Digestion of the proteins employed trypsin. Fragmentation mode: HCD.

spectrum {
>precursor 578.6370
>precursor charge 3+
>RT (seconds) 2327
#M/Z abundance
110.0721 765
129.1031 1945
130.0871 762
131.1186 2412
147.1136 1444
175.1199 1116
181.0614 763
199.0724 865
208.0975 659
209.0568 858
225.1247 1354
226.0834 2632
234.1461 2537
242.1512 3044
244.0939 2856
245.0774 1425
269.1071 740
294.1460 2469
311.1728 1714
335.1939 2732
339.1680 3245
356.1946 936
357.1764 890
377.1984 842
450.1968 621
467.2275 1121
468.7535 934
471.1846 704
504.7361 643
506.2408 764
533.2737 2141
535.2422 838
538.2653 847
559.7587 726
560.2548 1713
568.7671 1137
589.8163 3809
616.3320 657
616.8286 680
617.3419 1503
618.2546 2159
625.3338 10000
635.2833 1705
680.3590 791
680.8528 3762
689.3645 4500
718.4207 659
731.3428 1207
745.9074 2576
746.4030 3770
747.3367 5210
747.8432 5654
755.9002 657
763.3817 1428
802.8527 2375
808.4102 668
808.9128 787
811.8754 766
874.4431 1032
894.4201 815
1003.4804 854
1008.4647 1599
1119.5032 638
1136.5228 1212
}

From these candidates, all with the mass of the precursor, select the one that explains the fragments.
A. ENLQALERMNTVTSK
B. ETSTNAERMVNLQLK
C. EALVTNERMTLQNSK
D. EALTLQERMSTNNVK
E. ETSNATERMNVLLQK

Answer: A
Series b and y, matched ions: 11 for A, 3 for B, 2 for C, 1 for D and 1 for E.

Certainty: 0.99
Ion assignments: 129.1031 [y1-18], 130.0871 [y1-17], 147.1136 [y1], 226.0834 [b2-18], 234.1461 [y2], 242.1512 [internal LQ], 244.0939 [b2], 335.1939 [y3], 339.1680 [b3-18], 356.1946 [internal NLQ], 357.1764 [b3], 467.2275 [b4-18], 468.7535 [y8(2+)], 533.2737 [y9(2+)], 538.2653 [b5-18], 589.8163 [y10(2+)], 616.3320 [y11-18(2+)], 616.8286 [y11-18(2+) 13C], 625.3338 [y11(2+)], 680.3590 [y12-18(2+)], 680.8528 [y12-17(2+)], 689.3645 [y12(2+)], 745.9074 [y13(2+)], 746.4030 [y13(2+) 13C]